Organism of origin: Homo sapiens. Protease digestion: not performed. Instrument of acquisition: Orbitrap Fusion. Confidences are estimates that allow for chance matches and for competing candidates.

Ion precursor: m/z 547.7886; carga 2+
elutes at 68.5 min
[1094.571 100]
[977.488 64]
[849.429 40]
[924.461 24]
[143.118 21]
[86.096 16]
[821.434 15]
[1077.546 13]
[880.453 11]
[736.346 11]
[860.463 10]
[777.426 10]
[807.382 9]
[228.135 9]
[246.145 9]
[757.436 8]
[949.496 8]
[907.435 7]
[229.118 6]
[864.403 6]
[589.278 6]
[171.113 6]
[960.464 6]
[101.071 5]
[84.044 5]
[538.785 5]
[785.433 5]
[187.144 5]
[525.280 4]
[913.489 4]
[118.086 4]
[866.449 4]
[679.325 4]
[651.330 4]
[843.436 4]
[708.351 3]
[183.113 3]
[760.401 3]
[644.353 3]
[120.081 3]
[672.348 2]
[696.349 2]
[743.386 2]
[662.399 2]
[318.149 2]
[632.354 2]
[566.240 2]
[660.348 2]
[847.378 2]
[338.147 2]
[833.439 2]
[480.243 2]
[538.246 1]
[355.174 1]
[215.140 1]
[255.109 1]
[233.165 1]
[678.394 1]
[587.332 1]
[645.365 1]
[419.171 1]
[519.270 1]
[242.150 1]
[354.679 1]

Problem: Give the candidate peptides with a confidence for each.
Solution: GIM[Oxidation]DRFLQV (99%)

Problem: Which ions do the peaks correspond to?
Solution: 84.044: imm Q-NH3, 86.096: imm L/I, 101.071: imm Q, 118.086: y1, 120.081: imm F, 143.118: a2, 171.113: b2, 228.135: y2-H2O, 229.118: y2-NH3, 242.150: int(LQ), 246.145: y2, 318.149: b3, 419.171: int(M[Oxidation]DR), 480.243: b8-H2O²⁺, 525.280: b5-CH4SO, 538.785: parent-H2O²⁺, 566.240: int(M[Oxidation]DRF), 589.278: b5, 662.399: y5, 672.348: b6-CH4SO, 708.351: a6, 736.346: b6, 760.401: y6-NH3, 777.426: y6, 785.433: b7-CH4SO, 821.434: a7, 849.429: b7, 860.463: y7-CH4SO, 907.435: y7-NH3, 913.489: b8-CH4SO, 924.461: y7, 949.496: a8, 960.464: b8-NH3, 977.488: b8, 1094.571: parent

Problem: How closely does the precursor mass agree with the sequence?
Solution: The calculated m/z equals 547.7868; accordingly, the error equals +3.3 ppm.

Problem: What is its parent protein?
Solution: G2/mitotic-specific cyclin-B2 (CCNB2, O95067), residues 192 to 200.

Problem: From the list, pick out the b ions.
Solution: b2, b3, b5, b6, b7 and b8.